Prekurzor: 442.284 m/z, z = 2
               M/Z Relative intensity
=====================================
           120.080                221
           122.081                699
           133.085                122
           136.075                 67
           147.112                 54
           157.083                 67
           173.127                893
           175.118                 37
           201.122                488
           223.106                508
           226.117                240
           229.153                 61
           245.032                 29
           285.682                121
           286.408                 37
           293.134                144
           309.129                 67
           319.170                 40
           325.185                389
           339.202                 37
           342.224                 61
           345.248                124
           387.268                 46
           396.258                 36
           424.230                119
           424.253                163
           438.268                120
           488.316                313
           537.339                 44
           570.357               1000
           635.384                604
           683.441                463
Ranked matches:
- SLLPQVVK (good, 90%)
Chemical formula: C41H74N10O11; Bond coverage: 4 of 7; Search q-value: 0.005; Protein: Intraflagellar transport protein 52 (SS50377_12309, V6M2X2); Residues whose order the peaks leave open: S1-L2, P4-Q5
Fragment annotation: 570.357 y5 | 173.127 a2 | 201.122 b2 | 683.441 y6 | 325.185 PQV internal | 226.117 PQ internal | 424.253 PQVV internal | 345.248 y3 | 285.682 y5 2+ | 438.268 LPQV internal | 229.153 y2-NH3 | 342.224 y6 2+ | 147.112 y1 | 339.202 LPQ internal

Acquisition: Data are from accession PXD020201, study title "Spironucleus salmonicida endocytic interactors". The sample was taken from Spironucleus salmonicida. Sample conditions: extract: native anti-HA co-immunoprecipitation eluate. For digestion, trypsin was used. Source instrument: Orbitrap Fusion Lumos.